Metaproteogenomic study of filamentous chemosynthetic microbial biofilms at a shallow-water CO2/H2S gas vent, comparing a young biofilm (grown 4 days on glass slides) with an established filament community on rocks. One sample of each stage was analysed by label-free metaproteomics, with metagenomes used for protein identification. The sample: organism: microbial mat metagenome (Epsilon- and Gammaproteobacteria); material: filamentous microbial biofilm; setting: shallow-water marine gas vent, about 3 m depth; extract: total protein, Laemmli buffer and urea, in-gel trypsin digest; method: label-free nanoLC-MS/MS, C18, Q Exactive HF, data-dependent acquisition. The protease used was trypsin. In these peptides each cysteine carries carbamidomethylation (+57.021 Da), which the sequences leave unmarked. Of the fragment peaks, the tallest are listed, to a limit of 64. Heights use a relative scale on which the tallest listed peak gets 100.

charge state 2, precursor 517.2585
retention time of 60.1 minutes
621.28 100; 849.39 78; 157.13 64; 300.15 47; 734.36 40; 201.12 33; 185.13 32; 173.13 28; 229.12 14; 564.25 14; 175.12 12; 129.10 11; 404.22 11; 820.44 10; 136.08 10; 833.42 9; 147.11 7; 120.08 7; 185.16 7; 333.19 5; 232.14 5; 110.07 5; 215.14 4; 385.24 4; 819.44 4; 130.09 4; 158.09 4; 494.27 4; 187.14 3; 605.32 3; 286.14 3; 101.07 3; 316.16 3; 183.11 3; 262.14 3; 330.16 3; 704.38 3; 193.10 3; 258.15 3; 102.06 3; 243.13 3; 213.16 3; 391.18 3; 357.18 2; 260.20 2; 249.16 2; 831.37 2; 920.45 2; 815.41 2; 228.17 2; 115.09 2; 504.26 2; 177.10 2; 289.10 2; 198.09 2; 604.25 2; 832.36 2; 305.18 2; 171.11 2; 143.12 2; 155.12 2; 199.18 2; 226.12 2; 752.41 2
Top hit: ALDIGCATGR
P(correct): 0.50
Alternatives: ALDLGCATGR (prob. 0.50)
These differ only by I and L, which have the same mass.
Measured neutral mass: 1032.502 Da
Explained peaks for the leading candidate:
621.28 100 y6; 849.39 78 y8; 157.13 64 a2; 300.15 47 b3; 734.36 40 y7; 201.12 33 LD-CO internal; 185.13 32 b2; 173.13 28 unknown; 229.12 14 LD internal; 564.25 14 y5; 175.12 12 y1; 129.10 11 unknown; 404.22 11 y4; 820.44 10 unknown; 136.08 10 unknown; 833.42 9 unknown; 147.11 7 unknown; 120.08 7 unknown; 185.16 7 unknown; 333.19 5 y3; 232.14 5 y2; 110.07 5 unknown; 215.14 4 unknown; 385.24 4 unknown; 819.44 4 unknown; 130.09 4 unknown; 158.09 4 y1-NH3; 494.27 4 unknown; 187.14 3 unknown; 605.32 3 unknown; 286.14 3 DIG internal; 101.07 3 unknown; 316.16 3 y3-NH3; 183.11 3 unknown; 262.14 3 unknown; 330.16 3 unknown; 704.38 3 unknown; 193.10 3 unknown; 258.15 3 unknown; 102.06 3 unknown; 243.13 3 unknown; 213.16 3 unknown; 391.18 3 unknown; 357.18 2 unknown; 260.20 2 unknown; 249.16 2 unknown; 831.37 2 y8-H2O; 920.45 2 unknown; 815.41 2 unknown; 228.17 2 unknown; 115.09 2 unknown; 504.26 2 unknown; 177.10 2 unknown; 289.10 2 GCA internal; 198.09 2 unknown; 604.25 2 y6-NH3; 832.36 2 y8-NH3; 305.18 2 unknown; 171.11 2 IG internal; 143.12 2 IG-CO internal; 155.12 2 unknown; 199.18 2 unknown; 226.12 2 unknown; 752.41 2 unknown